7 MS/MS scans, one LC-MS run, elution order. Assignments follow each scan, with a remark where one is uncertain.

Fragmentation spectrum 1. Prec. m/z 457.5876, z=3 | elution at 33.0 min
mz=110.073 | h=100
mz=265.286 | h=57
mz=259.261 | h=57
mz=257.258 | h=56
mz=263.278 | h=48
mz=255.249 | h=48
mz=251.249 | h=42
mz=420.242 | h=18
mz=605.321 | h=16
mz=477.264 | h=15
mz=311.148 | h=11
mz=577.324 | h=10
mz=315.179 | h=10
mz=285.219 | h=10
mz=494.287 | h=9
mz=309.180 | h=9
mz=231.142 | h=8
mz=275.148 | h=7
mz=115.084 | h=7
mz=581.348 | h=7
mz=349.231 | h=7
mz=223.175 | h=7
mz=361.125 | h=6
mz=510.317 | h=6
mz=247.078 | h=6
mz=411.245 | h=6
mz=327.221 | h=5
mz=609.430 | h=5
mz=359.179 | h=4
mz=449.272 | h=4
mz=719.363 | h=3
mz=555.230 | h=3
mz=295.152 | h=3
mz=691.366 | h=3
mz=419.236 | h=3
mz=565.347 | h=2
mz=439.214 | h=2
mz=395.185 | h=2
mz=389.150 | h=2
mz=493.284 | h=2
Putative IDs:
1. (tmtpro)-N(deam)GQNAAVVHR (firm, 99%)
Elemental formula: C51[13C]7H96N18[15N]2O18
Monoisotopic mass: 1369.7387 Da
Assignments:
m/z 110.073: imm. H
m/z 295.152: y2-NH3
m/z 411.245: y3
m/z 420.242: b1
m/z 449.272: a2
m/z 477.264: b2
m/z 493.284: y4-NH3
m/z 510.317: y4
m/z 577.324: a3
m/z 581.348: y5
m/z 605.321: b3
m/z 691.366: a4
m/z 719.363: b4

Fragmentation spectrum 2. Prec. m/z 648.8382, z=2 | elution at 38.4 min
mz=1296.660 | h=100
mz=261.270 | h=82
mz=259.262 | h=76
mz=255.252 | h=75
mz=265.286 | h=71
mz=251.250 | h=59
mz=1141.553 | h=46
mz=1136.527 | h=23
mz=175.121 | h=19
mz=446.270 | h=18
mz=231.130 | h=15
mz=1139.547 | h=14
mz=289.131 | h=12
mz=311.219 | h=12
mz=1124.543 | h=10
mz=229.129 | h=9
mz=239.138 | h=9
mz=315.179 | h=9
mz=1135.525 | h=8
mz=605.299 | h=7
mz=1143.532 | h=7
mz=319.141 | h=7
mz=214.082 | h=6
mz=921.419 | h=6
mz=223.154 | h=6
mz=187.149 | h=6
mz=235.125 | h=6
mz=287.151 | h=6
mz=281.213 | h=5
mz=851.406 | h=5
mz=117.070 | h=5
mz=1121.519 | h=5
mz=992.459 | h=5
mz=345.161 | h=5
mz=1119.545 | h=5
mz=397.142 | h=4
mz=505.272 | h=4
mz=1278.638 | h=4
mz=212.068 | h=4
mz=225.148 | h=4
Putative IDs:
1. (tmtpro)-ASGSEDGTLR (fair, 65%)
Assignments:
m/z 175.121: y1
m/z 446.270: y4
m/z 851.406: b6
m/z 921.419: y9

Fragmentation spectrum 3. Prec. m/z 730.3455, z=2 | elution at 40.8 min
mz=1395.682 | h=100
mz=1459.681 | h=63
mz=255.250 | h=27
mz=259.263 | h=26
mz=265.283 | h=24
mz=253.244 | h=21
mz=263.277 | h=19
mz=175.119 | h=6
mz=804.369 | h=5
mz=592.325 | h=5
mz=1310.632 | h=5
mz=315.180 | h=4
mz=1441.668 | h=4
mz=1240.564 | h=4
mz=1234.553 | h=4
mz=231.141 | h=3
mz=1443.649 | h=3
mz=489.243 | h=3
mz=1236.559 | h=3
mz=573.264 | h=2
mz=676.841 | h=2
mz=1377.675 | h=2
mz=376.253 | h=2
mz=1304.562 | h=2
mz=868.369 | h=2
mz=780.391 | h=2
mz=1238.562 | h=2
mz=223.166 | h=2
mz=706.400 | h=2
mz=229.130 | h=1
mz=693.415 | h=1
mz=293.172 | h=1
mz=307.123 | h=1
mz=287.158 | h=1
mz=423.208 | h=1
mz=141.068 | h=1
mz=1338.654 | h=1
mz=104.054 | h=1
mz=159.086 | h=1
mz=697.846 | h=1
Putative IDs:
1. (tmtpro)-ATDMGTM(ox)QER (tentative, 60%)
Assignments:
m/z 104.054: imm. M
m/z 175.119: y1
m/z 376.253: b1
m/z 592.325: b3
m/z 780.391: b5
m/z 804.369: y7-CH4SO
m/z 868.369: y7
m/z 1459.681: p

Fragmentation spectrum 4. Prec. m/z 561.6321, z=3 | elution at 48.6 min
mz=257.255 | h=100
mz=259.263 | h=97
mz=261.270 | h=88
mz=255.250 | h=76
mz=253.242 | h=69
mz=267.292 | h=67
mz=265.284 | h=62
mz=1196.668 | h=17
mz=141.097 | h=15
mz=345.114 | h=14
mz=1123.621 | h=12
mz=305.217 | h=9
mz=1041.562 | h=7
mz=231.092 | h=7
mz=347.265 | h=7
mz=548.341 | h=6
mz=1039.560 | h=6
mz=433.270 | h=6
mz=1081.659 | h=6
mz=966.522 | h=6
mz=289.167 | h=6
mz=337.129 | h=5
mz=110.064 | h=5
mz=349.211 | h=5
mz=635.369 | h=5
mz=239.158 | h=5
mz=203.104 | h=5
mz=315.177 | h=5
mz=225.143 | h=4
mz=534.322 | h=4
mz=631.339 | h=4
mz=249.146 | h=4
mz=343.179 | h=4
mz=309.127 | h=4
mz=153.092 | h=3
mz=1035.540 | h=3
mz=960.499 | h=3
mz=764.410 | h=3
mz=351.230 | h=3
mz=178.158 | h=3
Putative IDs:
1. (tmtpro)-QESK(tmtpro)DPAEGN (tentative, 40%)
Assignments:
m/z 305.217: tag ion
m/z 433.270: b1
m/z 534.322: a2
m/z 631.339: b3-H2O
m/z 1081.659: b4
m/z 1196.668: b5

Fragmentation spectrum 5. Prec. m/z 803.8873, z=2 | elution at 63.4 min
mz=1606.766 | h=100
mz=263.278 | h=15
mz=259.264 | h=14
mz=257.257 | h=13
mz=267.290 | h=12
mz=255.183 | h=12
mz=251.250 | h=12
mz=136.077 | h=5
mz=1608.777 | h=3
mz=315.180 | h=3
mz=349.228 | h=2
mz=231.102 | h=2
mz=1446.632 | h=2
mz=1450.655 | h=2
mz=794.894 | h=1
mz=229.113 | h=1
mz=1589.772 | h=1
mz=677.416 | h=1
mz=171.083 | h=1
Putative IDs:
1. (tmtpro)-STIASSYEEC(cam)R (tentative, 60%)
Assignments:
m/z 136.077: imm. Y
m/z 677.416: b4
m/z 794.894: p-H2O++
m/z 1606.766: p

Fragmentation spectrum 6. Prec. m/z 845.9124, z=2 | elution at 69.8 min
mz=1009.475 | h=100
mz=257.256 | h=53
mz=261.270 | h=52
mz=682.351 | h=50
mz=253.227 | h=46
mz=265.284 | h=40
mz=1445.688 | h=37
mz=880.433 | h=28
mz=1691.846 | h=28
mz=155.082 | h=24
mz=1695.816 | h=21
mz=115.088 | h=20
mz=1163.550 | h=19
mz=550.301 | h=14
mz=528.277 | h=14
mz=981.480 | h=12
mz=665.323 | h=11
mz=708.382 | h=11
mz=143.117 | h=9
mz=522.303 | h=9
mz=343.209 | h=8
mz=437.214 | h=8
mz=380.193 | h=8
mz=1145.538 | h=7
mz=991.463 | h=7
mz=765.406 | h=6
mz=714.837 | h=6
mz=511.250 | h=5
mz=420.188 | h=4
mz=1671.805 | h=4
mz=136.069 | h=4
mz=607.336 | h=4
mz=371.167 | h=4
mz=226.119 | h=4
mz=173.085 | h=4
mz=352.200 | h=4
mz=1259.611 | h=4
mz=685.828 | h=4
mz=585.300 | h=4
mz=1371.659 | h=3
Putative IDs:
1. (tmtpro)-SGTGTGDEPGPQGLN (firm, 99%)
Elemental formula: C63[13C]7H112N18[15N]2O28
Monoisotopic mass: 1689.8130 Da
Assignments:
m/z 155.082: internal PG
m/z 226.119: internal PQ
m/z 380.193: internal PGPQ
m/z 437.214: internal PGPQG
m/z 511.250: y5-NH3
m/z 528.277: y5
m/z 550.301: internal PGPQGL
m/z 585.300: y6
m/z 607.336: b4
m/z 665.323: y7-NH3
m/z 682.351: y7
m/z 708.382: b5
m/z 765.406: b6
m/z 880.433: b7
m/z 981.480: a8
m/z 991.463: b8-H2O
m/z 1009.475: b8
m/z 1145.538: b10-H2O
m/z 1163.550: b10
m/z 1445.688: b13

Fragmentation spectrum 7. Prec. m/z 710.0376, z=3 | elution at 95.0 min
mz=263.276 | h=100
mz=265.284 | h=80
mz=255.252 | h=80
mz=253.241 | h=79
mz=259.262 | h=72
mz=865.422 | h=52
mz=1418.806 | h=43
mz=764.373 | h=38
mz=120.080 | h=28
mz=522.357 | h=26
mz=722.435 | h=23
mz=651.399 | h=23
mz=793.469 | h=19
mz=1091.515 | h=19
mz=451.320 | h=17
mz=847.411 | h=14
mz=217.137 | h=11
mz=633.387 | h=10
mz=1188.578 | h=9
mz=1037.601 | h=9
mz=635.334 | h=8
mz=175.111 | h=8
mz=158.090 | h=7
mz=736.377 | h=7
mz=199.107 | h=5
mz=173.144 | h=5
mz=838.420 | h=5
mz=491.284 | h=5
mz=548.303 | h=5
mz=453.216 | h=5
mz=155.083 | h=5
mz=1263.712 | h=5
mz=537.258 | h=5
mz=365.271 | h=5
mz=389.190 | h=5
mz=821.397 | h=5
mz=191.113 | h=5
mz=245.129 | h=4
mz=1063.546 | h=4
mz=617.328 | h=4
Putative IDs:
1. (tmtpro)-ADGSETPEPFAAEAK(tmtpro) (firm, 99%)
Elemental formula: C81[13C]14H148N18[15N]4O32
Monoisotopic mass: 2127.0981 Da
Assignments:
m/z 120.080: imm. F
m/z 451.320: y1
m/z 491.284: b2
m/z 522.357: y2
m/z 548.303: b3
m/z 617.328: b4-H2O
m/z 633.387: y3-H2O
m/z 635.334: b4
m/z 651.399: y3
m/z 722.435: y4
m/z 736.377: a5
m/z 764.373: b5
m/z 793.469: y5
m/z 847.411: b6-H2O
m/z 865.422: b6
m/z 1037.601: y7
m/z 1091.515: b8
m/z 1188.578: b9
m/z 1263.712: y9

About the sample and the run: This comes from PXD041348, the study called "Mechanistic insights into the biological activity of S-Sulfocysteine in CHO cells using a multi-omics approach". Organism(s): Cricetulus griseus. The study examines how S-sulfocysteine, a cysteine derivative used in feeds, is taken up and metabolized by antibody-producing CHO-K1 GS cells during a fed-batch process. Cells fed cysteine or S-sulfocysteine were sampled over culture days for metabolomics and TMT-based proteomics. These runs are high-pH fractions of one TMT-multiplexed day-10 proteome sample. The sample: run type: fraction series; strain: CHO-K1 GS; material: cells; extract: tryptic peptides, high pH reversed-phase fraction; fraction: fraction 1. Proteins were proteolysed with trypsin. The instrument used was timsTOF Pro.